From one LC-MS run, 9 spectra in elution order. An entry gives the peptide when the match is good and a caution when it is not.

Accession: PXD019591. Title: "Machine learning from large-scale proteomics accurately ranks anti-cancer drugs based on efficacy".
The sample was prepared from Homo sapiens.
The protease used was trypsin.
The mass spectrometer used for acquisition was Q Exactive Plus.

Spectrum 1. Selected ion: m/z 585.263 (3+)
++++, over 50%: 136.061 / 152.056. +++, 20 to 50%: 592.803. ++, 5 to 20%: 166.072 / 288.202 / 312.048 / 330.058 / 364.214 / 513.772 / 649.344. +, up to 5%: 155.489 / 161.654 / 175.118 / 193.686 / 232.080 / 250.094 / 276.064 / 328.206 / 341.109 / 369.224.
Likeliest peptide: S[Phospho]DSSLGTPSDGRPELR
Certainty: about even
Also possible: SDS[Phospho]SLGTPSDGRPELR - less likely; SDSS[Phospho]LGTPSDGRPELR - less likely
Measured neutral mass: 1752.767 Da
Interpreted peaks under the best match: 175.118 y1; 288.202 y2; 364.214 y6++; 513.772 y9++; 592.803 y11++; 649.344 y12++

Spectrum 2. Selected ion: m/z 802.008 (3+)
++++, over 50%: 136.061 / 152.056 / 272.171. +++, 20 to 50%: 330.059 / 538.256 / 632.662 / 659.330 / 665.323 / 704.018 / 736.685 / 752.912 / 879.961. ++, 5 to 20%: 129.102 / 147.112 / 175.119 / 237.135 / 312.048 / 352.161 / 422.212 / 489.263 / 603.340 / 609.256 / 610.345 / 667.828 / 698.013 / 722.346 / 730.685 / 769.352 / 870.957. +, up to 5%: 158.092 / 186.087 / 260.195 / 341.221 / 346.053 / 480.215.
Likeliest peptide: VDHGAEIITQS[Phospho]PGRSS[Phospho]VAS[Phospho]PR
Certainty: less likely
Also possible: VDHGAEIITQS[Phospho]PGRS[Phospho]SVAS[Phospho]PR - less likely
Measured neutral mass: 2403.002 Da
Interpreted peaks under the best match: 158.092 y1-NH3; 175.119 y1; 272.171 y2; 352.161 b3; 480.215 b5; 538.256 y10-H3PO4++; 609.256 b6; 722.346 b7; 769.352 prec-H3PO4+++

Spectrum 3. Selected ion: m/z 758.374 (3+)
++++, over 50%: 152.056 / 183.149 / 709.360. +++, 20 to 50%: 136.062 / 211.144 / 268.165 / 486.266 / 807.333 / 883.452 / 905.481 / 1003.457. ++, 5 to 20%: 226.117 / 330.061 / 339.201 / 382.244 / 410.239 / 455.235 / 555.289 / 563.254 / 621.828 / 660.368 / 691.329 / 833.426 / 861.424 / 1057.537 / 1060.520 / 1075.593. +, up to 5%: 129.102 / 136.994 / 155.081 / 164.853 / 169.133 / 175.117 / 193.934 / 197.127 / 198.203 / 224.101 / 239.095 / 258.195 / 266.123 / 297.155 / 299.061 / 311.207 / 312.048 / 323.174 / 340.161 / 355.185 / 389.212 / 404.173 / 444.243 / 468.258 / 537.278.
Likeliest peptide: PLGAAPQAEHQGLPVPGS[Phospho]PGGQK
Certainty: highly likely
Measured neutral mass: 2272.100 Da
Interpreted peaks: 129.102 y1-H2O; 155.081 internal PG; 169.133 internal PV-CO; 183.149 a2; 197.127 internal PV; 211.144 b2; 226.117 internal PQ; 266.123 internal HQ; 268.165 b3; 297.155 internal APQ; 311.207 a4; 339.201 b4; 340.161 internal PGGQ; 355.185 y8-H3PO4++; 382.244 a5; 389.212 y4; 404.173 y8++; 410.239 b5; 486.266 y5; 555.289 y6-H3PO4; 563.254 internal PQAEH; 709.360 y8-H3PO4; 807.333 y8; 883.452 y18-H3PO4++; 905.481 y10-H3PO4; 1003.457 y10; 1075.593 y12-H3PO4

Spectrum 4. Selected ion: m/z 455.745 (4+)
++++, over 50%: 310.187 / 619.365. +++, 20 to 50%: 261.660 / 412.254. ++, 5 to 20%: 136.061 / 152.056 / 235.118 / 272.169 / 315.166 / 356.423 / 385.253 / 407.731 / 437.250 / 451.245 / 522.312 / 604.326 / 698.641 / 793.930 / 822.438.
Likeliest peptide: ASTRPPTLS[Phospho]PIPHIPR
Certainty: more likely than not
Also possible: AS[Phospho]TRPPTLSPIPHIPR - less likely; ASTRPPT[Phospho]LSPIPHIPR - less likely
Measured neutral mass: 1818.951 Da
Interpreted peaks under the best match: 235.118 internal PH; 261.660 y4++; 272.169 y2; 310.187 y5++; 385.253 y3; 451.245 prec-H2O++++; 522.312 y4; 619.365 y5; 822.438 y14-H2O++

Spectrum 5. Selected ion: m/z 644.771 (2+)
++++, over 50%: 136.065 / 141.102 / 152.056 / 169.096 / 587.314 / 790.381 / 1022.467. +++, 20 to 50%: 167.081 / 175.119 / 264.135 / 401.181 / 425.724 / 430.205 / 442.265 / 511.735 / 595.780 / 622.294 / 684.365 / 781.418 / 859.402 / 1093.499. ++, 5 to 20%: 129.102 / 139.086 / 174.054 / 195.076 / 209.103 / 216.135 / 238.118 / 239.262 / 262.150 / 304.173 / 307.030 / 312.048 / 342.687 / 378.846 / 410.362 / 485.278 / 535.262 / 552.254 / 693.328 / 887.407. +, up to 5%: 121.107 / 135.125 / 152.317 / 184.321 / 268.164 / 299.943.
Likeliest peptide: PAYS[Phospho]PASWSSR
Certainty: almost certain
Measured neutral mass: 1287.527 Da
Interpreted peaks: 141.102 a2; 169.096 b2; 175.119 y1; 262.150 y2; 401.181 b4-H3PO4; 430.205 y8-H3PO4++; 511.735 y9-H3PO4++; 535.262 y4; 595.780 prec-H3PO4++; 622.294 y5; 693.328 y6; 790.381 y7; 859.402 y8-H3PO4; 1022.467 y9-H3PO4; 1093.499 y10-H3PO4

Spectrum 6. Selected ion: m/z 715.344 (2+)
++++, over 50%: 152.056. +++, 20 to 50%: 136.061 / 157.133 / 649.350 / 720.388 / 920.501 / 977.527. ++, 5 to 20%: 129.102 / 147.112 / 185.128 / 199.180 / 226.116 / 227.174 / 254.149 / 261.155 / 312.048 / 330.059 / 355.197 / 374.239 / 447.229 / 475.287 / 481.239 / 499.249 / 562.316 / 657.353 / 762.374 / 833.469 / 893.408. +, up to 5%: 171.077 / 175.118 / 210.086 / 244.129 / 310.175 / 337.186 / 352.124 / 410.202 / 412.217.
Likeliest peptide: AIS[Phospho]TGSLASSTLNK
Certainty: highly likely
Measured neutral mass: 1428.673 Da
Interpreted peaks: 129.102 y1-H2O; 147.112 y1; 157.133 a2; 185.128 b2; 244.129 y2-NH3; 254.149 b3-H3PO4; 261.155 y2; 352.124 b3; 355.197 b4-H3PO4; 374.239 y3; 412.217 b5-H3PO4; 475.287 y4; 499.249 b6-H3PO4; 562.316 y5; 649.350 y6; 720.388 y7; 833.469 y8; 920.501 y9; 977.527 y10

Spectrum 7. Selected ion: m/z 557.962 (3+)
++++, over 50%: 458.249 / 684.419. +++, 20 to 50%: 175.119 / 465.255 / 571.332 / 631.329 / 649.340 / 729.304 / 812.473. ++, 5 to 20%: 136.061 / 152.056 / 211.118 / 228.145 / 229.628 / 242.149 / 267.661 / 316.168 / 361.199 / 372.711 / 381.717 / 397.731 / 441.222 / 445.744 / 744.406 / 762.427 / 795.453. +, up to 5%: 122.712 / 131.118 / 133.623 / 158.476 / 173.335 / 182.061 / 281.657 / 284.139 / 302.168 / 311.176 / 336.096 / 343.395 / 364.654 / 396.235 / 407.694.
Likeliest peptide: ARPAS[Phospho]PSLQLLPWR
Certainty: almost certain
Measured neutral mass: 1670.864 Da
Termini: one end was not made by the enzyme
Interpreted peaks: 175.119 y1; 211.118 b2-NH3; 228.145 b2; 229.628 y3++; 242.149 internal LQ; 281.657 b6-H3PO4++; 284.139 internal PW; 336.096 internal PAS[Phospho]; 361.199 y2; 381.717 b8-H3PO4++; 396.235 b4; 441.222 y3-NH3; 445.744 b9-H3PO4++; 458.249 y3; 465.255 b5-H3PO4; 571.332 y4; 649.340 b7-H3PO4; 684.419 y5; 729.304 b7-H2O; 762.427 b8-H3PO4; 795.453 y6-NH3; 812.473 y6

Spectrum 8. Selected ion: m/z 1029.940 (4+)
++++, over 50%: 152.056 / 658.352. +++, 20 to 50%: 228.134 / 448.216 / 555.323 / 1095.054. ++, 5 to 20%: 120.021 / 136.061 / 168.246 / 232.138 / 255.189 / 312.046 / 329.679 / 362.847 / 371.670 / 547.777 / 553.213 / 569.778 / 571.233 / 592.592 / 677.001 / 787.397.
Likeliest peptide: NLS[Phospho]PSQEEAGLEDGVSGEISDTELEQTDSC[Carbamidomethyl]AEPLSEGR with an M+1 precursor
Certainty: less likely
Also possible: NLSPSQEEAGLEDGVSGEISDTELEQTDS[Phospho]C[Carbamidomethyl]AEPLSEGR with an M+1 precursor - less likely; NLSPS[Phospho]QEEAGLEDGVSGEISDTELEQTDSC[Carbamidomethyl]AEPLSEGR with an M+1 precursor - less likely; NLSPSQEEAGLEDGVS[Phospho]GEISDTELEQTDSC[Carbamidomethyl]AEPLSEGR with an M+1 precursor - less likely
Measured neutral mass: 4115.731 Da (M+1 peak)
Interpreted peaks under the best match: 228.134 b2; 232.138 y2; 329.679 y6++; 448.216 y4; 571.233 internal PSQEE; 658.352 y6; 787.397 y7

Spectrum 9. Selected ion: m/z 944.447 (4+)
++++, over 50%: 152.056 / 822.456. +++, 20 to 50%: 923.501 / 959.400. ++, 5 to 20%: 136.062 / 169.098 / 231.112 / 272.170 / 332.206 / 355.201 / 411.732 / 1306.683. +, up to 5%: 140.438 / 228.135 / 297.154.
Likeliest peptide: AHSS[Phospho]PASLQLGAVS[Phospho]PGTLT[Phospho]PTGVVSGPAATPTAQHLR
Certainty: less likely
Also possible: AHS[Phospho]SPASLQLGAVS[Phospho]PGTLT[Phospho]PTGVVSGPAATPTAQHLR - less likely; AHSSPAS[Phospho]LQLGAVS[Phospho]PGTLT[Phospho]PTGVVSGPAATPTAQHLR - less likely
Measured neutral mass: 3773.759 Da
Interpreted peaks under the best match: 169.098 internal PA; 228.135 internal GAV; 297.154 internal GPAA; 411.732 y7++; 822.456 y7; 923.501 y8; 959.400 b9; 1306.683 y13